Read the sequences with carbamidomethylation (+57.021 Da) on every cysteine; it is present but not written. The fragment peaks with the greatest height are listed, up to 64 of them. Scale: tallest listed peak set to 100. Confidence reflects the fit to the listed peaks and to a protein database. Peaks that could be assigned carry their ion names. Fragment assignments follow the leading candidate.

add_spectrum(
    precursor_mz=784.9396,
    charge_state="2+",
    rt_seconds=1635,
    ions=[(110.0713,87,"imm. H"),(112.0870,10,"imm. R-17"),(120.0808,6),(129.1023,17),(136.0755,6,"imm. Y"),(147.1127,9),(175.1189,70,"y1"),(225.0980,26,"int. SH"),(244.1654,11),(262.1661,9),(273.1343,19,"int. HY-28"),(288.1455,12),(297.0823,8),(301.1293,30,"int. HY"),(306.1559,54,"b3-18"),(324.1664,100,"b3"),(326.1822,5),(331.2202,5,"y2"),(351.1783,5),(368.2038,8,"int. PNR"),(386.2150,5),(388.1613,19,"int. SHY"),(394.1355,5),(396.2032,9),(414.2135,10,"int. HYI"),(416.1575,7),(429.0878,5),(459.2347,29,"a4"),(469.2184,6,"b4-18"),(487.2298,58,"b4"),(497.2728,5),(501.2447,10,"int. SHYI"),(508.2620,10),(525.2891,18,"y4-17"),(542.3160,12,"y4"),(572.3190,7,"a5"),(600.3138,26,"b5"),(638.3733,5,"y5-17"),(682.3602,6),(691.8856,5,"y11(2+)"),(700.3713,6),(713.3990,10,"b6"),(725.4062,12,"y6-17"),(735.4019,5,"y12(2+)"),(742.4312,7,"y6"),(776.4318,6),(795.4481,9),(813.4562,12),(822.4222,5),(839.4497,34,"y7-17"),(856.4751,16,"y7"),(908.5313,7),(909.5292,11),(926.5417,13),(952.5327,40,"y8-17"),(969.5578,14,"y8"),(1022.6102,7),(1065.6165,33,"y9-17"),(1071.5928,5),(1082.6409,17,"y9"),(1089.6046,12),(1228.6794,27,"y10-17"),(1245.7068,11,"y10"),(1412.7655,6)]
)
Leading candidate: VSHYIINSLPNRR
Assignment confidence: firm
Theoretical neutral mass: 1567.8583 Da
Mass error: +4.0 ppm
Cleavages seen: 10 of 12
Observed mass: 1567.865 Da

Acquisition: Sample species: Homo sapiens. The sample: clinical group: histologically normal; time: adult; material: platelets; extract: SDS-PAGE gel protein fractionation; method: gel fractionation, LTQ Orbitrap Velos; fraction: 22. Protease: trypsin. The method of fragmentation was HCD.